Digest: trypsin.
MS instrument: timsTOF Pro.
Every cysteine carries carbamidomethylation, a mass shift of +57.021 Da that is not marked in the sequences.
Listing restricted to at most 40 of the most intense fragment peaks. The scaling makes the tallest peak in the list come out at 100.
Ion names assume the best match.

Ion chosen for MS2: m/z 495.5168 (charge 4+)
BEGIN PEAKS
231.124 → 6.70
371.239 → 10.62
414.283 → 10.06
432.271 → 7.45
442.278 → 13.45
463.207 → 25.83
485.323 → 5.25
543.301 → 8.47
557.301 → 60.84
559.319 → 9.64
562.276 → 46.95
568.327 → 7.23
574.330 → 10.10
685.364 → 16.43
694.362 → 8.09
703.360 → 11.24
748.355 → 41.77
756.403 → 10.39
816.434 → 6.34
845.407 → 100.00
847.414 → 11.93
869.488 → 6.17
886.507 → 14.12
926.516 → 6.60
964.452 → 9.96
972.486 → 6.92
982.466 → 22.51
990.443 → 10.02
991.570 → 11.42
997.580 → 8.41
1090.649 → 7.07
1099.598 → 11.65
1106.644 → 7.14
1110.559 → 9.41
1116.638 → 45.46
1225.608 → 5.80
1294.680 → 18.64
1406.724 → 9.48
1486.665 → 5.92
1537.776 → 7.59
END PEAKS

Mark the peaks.
463.207 y3+, 562.276 y4+, 748.355 y5+, 845.407 y6+, 982.466 y7+, 1110.559 y8+, 1294.680 y10+, 1537.776 y12+, 371.239 b3+, 442.278 b4+, 557.301 b5+, 685.364 b6+, 756.403 b7+, 869.488 b8+, 997.580 b9+, 703.360 y11-NH3++, 1116.638 b10-H2O+, 414.283 a4+

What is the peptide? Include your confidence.
1) RITADQALKHPWVCQR, probability 99%

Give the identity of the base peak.
The ion observed at m/z 845.407 is y6+. It represents the last 6 residues (PWVCQR), charge 1+.

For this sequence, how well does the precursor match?
That is an error of +3.1 ppm, since the calculated m/z is 495.5153.